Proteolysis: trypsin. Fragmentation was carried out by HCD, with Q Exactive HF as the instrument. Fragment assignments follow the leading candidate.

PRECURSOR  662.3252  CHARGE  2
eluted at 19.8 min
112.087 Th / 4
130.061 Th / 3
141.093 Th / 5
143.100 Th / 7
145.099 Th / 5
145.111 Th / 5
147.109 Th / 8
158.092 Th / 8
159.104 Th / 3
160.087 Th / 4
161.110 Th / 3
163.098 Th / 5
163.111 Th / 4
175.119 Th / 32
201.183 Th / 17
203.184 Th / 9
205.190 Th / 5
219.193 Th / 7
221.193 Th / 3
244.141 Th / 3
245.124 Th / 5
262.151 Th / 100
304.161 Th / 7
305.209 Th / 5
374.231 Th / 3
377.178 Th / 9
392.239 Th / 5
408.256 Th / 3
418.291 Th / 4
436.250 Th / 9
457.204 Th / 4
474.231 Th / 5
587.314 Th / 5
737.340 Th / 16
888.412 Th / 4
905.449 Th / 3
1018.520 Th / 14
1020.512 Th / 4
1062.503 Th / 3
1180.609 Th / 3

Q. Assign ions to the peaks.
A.
175.119: y1 +R
262.151: y2 +S
377.178: y3 +N[+0.9840]
474.231: y4 +P
587.314: y5 +I
888.412: y8 +GED
436.250: b1 +[+304.2054]-M
737.340: b4 +GED
1062.503: b7 +IPN[+0.9840]
158.092: y1-NH3
244.141: y2-H2O
245.124: y2-NH3
457.204: y4-NH3
408.256: a1
112.087: R-NH3 immonium

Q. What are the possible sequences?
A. {"[+304.2054]-MGEDIPN[+0.9840]SR": "almost certain, 99%"}

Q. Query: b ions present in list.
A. b1, b4 and b7.